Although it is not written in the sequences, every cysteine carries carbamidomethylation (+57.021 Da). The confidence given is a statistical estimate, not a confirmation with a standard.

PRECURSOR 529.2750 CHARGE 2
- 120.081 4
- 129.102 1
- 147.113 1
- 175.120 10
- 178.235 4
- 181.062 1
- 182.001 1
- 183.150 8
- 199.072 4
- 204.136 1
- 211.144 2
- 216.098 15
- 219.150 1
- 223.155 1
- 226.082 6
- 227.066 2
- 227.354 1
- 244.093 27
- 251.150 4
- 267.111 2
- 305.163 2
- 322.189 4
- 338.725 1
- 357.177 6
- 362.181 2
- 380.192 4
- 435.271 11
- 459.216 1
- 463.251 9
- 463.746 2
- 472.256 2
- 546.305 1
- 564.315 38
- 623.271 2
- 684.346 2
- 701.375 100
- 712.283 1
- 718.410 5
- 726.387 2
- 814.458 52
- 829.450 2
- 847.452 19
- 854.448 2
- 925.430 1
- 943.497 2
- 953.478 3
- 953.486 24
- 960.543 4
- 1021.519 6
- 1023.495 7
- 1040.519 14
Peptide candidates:
1. NELHEIFR	confident
PTMs: none | Chemical formula: C47H72N14O14 | Calculated mass: 1056.5352 Da | Error: +0.2 ppm | Bonds covered: 7 of 7
Interpreted peaks: 120.081 immonium F | 175.120 y1 | 216.098 a2 | 223.155 internal LH-CO | 226.082 b2-H2O | 227.066 b2-NH3 | 244.093 b2 | 251.150 internal LH | 267.111 internal HE | 305.163 y2-NH3 | 322.189 y2 | 357.177 b3 | 362.181 internal ELH-H2O | 380.192 internal ELH | 435.271 y3 | 463.251 y7-H2O(2+) | 463.746 y7-NH3(2+) | 472.256 y7(2+) | 546.305 y4-H2O | 564.315 y4 | 623.271 b5 | 684.346 y5-NH3 | 701.375 y5 | 814.458 y6 | 943.497 y7

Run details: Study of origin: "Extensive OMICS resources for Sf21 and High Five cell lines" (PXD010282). Organisms in this study: Spodoptera frugiperda and Trichoplusia ni. Recorded for this sample: strain: High Five; material: cells; extract: tryptic peptides, high pH reversed-phase prefractionated; method: MaxQuant Andromeda peak list, HCD FTMS. The protein sample was treated with trypsin for digestion. The peak lists were processed by MaxQuant, which moves fragments of known charge to their 1+ m/z.